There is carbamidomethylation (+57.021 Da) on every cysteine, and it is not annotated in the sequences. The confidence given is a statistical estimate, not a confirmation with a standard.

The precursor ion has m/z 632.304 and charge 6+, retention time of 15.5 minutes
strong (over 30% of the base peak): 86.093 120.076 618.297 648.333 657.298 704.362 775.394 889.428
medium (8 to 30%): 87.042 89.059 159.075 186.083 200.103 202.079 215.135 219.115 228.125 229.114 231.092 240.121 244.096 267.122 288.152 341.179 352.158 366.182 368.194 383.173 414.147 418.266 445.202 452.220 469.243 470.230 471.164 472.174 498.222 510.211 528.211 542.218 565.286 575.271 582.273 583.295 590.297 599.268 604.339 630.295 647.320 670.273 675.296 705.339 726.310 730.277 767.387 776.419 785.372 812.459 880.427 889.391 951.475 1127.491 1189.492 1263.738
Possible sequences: {"QASVTMGPSGN(+0.98)GGAAGAFLDAALAQHVFNSANAGNDLSAK": "toss-up", "QASVTMGPSGNGGAAGAFLDAALAQHVFNSANAGNDLSAK via the M+1 peak": "long shot", "QASVTMGPSGNGGAAGAFLDAALAQHVFN(+0.98)SANAGNDLSAK": "long shot"}
Deamidation and a 13C precursor both add about 1 Da.
Peak labels for the first candidate:
m/z 86.093: Imm-L/I
m/z 186.083: int. GGA
m/z 200.103: b2+
m/z 288.152: y3-NH3+
m/z 368.194: b4-H2O+
m/z 418.266: y4+
m/z 469.243: b5-H2O+
m/z 470.230: b5-NH3+
m/z 590.297: a6+
m/z 618.297: b6+
m/z 630.295: y6-NH3+
m/z 647.320: y6+
m/z 657.298: b7-H2O+
m/z 675.296: b7+
m/z 704.362: y7+
m/z 705.339: y21+++
m/z 775.394: y8+
m/z 889.428: y9+
m/z 1127.491: b13-H2O+

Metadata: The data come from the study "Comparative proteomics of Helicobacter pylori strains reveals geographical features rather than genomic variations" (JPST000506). Conditions of this sample: organism: Helicobacter pylori. Digest: trypsin.